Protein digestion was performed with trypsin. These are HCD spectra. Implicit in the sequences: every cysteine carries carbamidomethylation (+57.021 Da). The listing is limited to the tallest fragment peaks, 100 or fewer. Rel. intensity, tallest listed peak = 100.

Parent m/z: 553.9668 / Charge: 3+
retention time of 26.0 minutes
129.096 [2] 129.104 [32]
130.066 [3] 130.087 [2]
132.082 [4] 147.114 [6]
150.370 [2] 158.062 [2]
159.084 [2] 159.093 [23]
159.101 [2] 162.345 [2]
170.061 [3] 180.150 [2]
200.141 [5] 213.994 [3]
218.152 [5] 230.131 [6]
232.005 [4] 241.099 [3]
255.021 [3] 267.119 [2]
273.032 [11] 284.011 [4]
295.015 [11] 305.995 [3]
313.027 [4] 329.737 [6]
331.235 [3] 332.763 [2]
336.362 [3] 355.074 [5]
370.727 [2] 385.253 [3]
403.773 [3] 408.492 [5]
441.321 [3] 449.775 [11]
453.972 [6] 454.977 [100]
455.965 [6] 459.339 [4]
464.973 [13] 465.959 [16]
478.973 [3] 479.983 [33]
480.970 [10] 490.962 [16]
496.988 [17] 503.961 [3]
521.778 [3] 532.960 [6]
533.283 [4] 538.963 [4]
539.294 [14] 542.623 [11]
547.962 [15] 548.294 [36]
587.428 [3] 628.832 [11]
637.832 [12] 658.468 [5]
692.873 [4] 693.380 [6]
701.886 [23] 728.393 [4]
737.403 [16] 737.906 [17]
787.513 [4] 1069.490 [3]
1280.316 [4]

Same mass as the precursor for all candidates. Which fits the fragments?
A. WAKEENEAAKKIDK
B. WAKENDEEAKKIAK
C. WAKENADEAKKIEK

B: WAKENDEEAKKIAK.

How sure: confident
Labelled peaks: {"129.104": "y1-H2O", "130.087": "y1-NH3", "147.114": "y1", "159.093": "imm W", "200.141": "y2-H2O", "218.152": "y2", "230.131": "a2", "329.737": "y6++", "331.235": "y3", "385.253": "y7-H2O++", "441.321": "y4-H2O", "449.775": "y8-H2O++", "547.962": "precursor-H2O+++", "548.294": "precursor-NH3+++", "587.428": "y5", "628.832": "y11-H2O++", "637.832": "y11++", "658.468": "y6", "692.873": "y12-H2O++", "693.380": "y12-NH3++", "701.886": "y12++", "728.393": "y13-H2O++", "737.403": "y13++", "737.906": "y13++ 13C", "787.513": "y7"}